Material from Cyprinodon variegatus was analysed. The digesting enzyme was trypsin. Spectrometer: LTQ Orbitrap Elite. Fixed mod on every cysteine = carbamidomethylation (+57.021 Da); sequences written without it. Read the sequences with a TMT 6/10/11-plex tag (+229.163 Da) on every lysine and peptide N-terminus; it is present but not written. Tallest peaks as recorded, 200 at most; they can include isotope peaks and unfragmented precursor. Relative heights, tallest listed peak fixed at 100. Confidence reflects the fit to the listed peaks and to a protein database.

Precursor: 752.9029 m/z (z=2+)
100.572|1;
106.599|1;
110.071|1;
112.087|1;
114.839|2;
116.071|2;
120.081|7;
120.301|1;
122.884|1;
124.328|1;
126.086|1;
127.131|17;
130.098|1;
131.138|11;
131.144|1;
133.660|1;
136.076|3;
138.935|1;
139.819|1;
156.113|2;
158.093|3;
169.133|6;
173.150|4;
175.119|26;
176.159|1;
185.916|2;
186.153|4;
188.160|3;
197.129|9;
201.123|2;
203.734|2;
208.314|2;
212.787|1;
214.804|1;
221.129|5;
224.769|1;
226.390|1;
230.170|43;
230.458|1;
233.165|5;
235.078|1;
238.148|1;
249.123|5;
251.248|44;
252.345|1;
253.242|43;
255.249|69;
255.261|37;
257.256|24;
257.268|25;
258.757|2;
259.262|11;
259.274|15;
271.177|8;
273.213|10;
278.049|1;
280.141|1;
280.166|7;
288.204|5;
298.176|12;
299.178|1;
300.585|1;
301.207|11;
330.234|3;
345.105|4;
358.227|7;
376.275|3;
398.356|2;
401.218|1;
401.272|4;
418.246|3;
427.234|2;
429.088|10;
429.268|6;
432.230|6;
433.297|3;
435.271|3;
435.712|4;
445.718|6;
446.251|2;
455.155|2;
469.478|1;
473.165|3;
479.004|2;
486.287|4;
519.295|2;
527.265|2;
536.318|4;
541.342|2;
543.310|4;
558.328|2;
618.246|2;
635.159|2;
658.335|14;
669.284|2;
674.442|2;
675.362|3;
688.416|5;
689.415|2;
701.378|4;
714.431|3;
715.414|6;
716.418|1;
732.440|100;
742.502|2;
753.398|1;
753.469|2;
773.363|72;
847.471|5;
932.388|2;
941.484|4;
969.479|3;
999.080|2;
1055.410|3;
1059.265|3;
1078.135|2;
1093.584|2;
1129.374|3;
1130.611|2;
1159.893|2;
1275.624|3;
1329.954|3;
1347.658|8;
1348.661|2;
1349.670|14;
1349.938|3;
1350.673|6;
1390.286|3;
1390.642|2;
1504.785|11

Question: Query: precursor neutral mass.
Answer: Take the m/z, subtract 1.00728, multiply what remains by 2, and you get 1503.791 Da.

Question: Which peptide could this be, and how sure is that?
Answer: AGAGGDDPVTFIR
Confidence: high, 99%
Next best: none

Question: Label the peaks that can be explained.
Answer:
- 112.087: imm. R-NH3
- 120.081: imm. F
- 127.131: tag reporter
- 131.138: tag reporter
- 131.144: tag reporter
- 158.093: y1-NH3
- 175.119: y1
- 230.170: intact tag
- 271.177: y2-NH3
- 273.213: a1
- 280.166: internal-PVT-H2O
- 288.204: y2
- 298.176: internal-PVT
- 299.178: internal-PVT isotope
- 301.207: b1
- 330.234: a2
- 345.105: internal-GGDD
- 358.227: b2
- 401.272: a3
- 418.246: y3-NH3
- 429.268: b3
- 435.271: y3
- 486.287: b4
- 519.295: y4-NH3
- 536.318: y4
- 543.310: b5
- 558.328: internal-PVTFI
- 658.335: b6
- 714.431: y6-H2O
- 715.414: y6-NH3
- 716.418: y6-NH3 isotope
- 732.440: y6
- 773.363: b7
- 847.471: y7
- 941.484: a9
- 969.479: b9